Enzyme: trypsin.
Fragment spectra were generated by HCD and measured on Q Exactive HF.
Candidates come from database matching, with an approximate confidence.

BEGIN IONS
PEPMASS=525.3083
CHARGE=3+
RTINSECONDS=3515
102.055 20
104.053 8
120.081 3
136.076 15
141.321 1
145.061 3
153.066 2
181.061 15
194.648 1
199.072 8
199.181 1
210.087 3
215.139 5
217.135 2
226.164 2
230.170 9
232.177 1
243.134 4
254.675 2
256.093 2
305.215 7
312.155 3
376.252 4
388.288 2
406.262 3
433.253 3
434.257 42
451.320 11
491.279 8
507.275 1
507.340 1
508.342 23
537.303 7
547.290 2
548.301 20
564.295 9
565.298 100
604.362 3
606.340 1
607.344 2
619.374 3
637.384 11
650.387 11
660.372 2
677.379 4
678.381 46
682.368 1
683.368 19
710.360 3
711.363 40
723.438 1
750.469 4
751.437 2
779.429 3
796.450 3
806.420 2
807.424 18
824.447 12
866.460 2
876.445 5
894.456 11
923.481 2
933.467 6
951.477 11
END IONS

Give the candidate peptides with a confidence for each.
(+304.21)-ADGYILEGK(+304.21) [confident, 99%]

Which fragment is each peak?
102.055 → immonium E
136.076 → immonium Y
226.164 → y1^2+
254.675 → y2^2+
305.215 → tag ion
376.252 → b1
451.320 → y1
491.279 → b2
508.342 → y2
548.301 → b3
619.374 → y3-H2O
637.384 → y3
683.368 → a4
711.363 → b4
750.469 → y4
796.450 → a5
824.447 → b5